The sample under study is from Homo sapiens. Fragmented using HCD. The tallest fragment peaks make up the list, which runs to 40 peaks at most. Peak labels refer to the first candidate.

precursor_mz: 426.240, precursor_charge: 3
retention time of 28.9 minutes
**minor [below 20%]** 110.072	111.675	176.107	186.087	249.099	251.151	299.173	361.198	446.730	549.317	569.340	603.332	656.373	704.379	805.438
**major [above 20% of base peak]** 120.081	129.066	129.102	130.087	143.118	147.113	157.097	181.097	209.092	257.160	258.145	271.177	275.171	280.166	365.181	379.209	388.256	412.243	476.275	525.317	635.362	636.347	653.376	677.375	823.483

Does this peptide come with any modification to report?
No, nothing to report.

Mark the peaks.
{"209.092": "b_2-18", "525.317": "y_4", "129.102": "y_1-18", "365.181": "b_4-18", "653.376": "y_5", "147.113": "y_1", "636.347": "y_5-17", "258.145": "y_2-17", "157.097": "internal VG", "130.087": "y_1-17", "823.483": "y_7", "476.275": "y_9^2+", "388.256": "y_3", "412.243": "y_7^2+", "275.171": "y_2", "257.160": "y_2-18", "129.066": "internal GA", "379.209": "internal IQH", "186.087": "internal GAG", "110.072": "imm(H)", "251.151": "internal HL", "299.173": "internal GIQ"}

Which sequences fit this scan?
EPVGAGIQHLQK
Conf.: 99%